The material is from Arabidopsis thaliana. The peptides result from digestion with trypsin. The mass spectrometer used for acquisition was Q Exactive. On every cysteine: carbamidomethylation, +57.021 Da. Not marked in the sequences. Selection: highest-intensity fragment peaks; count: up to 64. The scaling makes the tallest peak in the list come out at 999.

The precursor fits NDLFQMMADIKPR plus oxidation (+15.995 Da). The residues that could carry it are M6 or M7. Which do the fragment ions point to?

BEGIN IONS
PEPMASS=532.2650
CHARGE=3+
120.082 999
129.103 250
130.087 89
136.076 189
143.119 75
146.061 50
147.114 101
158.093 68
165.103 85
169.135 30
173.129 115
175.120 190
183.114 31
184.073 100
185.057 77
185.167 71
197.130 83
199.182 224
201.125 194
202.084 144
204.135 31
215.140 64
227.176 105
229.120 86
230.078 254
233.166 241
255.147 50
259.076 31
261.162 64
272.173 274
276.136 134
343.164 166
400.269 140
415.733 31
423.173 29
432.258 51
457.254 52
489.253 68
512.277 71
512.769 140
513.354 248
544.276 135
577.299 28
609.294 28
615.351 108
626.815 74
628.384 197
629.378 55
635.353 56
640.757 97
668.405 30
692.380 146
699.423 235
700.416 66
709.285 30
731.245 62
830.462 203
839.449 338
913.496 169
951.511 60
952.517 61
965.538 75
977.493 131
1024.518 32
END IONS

M6, not M7, is consistent with y7++ at 415.733 and y7 at 830.462. M6 is the site: NDLFQM(ox)MADIKPR.

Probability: 99%
Ion assignments: 120.082 -> immonium F | 272.173 -> y2 | 230.078 -> b2 | 513.354 -> y4 | 233.166 -> int. LF-CO | 699.423 -> y6 | 830.462 -> y7 | 628.384 -> y5 | 201.125 -> int. DL-CO | 175.120 -> y1 | 913.496 -> y8-CH4SO | 343.164 -> b3 | 202.084 -> a2 | 400.269 -> y3 | 544.276 -> y9-H2O++ | 276.136 -> int. FQ | 977.493 -> y8 | 229.120 -> int. DL | 626.815 -> y10++ | 489.253 -> y8++ | 158.093 -> y1-NH3 | 261.162 -> int. LF | 457.254 -> y8-CH4SO++ | 255.147 -> y2-NH3 | 415.733 -> y7++ | 423.173 -> int. FQM(ox)